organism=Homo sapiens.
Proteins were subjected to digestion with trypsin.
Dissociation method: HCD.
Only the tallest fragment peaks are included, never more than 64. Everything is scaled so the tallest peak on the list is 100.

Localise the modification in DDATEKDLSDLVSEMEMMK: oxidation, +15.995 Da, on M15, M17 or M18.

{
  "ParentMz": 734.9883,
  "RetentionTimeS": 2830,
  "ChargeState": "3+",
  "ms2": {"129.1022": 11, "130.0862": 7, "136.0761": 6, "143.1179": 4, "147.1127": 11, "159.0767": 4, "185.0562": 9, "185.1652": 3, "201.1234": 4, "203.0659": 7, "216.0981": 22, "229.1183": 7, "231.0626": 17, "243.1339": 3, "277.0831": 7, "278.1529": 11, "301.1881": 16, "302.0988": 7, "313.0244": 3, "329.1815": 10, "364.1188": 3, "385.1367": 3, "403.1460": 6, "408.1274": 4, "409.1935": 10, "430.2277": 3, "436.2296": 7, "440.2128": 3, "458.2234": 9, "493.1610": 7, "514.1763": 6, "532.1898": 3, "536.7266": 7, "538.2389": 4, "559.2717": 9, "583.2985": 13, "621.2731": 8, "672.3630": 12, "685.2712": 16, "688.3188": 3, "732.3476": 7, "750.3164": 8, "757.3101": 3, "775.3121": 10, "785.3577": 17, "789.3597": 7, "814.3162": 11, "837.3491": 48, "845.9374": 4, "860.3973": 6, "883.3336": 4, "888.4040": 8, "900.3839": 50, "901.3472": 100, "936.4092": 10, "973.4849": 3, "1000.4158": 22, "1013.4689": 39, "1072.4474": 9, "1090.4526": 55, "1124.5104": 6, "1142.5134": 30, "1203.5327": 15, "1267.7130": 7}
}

Modified at M15: DDATEKDLSDLVSEM[Oxidation]EMMK. The observation of y3 at 409.1935 and y4 at 538.2389 is consistent with M15 and inconsistent with M17. There is a fit between y2 at 278.1529, y3 at 409.1935 and y4 at 538.2389 and M15, and none between y2 at 278.1529, y3 at 409.1935 and y4 at 538.2389 and M18.

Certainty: very high, 99%
Annotated peaks: 129.1022 (y1-H2O); 130.0862 (y1-NH3); 147.1127 (y1); 201.1234 (int. LS); 203.0659 (a2); 229.1183 (int. DL); 231.0626 (b2); 277.0831 (int. EM[Oxidation]); 278.1529 (y2); 302.0988 (b3); 364.1188 (int. SEM[Oxidation]); 385.1367 (b4-H2O); 403.1460 (b4); 408.1274 (int. M[Oxidation]EM); 409.1935 (y3); 430.2277 (int. ATEK); 493.1610 (int. SEM[Oxidation]E); 514.1763 (b5-H2O); 532.1898 (b5); 536.7266 (b10-H2O²⁺); 538.2389 (y4); 621.2731 (y5-CH4SO); 685.2712 (y5); 750.3164 (y6-CH4SO); 775.3121 (b7); 814.3162 (y6); 837.3491 (y7-CH4SO); 860.3973 (a8); 883.3336 (y7-H2O); 888.4040 (b8); 901.3472 (y7); 1000.4158 (y8); 1072.4474 (b10-H2O); 1090.4526 (b10); 1203.5327 (b11)